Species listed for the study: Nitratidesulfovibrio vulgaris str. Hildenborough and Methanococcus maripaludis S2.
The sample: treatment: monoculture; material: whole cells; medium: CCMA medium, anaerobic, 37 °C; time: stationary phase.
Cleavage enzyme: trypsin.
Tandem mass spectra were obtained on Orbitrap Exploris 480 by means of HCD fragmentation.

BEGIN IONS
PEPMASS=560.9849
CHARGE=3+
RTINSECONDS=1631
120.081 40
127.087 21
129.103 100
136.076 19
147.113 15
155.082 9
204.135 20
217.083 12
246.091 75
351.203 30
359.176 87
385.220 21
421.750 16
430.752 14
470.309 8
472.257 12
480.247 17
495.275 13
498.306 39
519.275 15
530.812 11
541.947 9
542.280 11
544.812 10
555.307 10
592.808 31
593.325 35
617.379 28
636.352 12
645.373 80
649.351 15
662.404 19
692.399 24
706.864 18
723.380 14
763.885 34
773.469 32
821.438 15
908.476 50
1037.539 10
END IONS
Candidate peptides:
* RVEIFKSEVIEFGK (confidence 50%)
* RVEIFKSEVLEFGK (confidence 50%)
Leucine and isoleucine cannot be told apart here.
Neutral mass: 1679.933 Da
Fragment annotation (top candidate):
129.103	y1-H2O
645.373	b5
908.476	y8
120.081	b2-NH3++
498.306	b4
593.325	y5
773.469	b6
351.203	y3
617.379	a5
692.399	y6
385.220	b3
204.135	y2
480.247	y4
421.750	b7-H2O++
821.438	y7
147.113	y1
430.752	b7++
495.275	b8++
217.083	int SE
544.812	b9++
555.307	prec-NH3+++
470.309	a4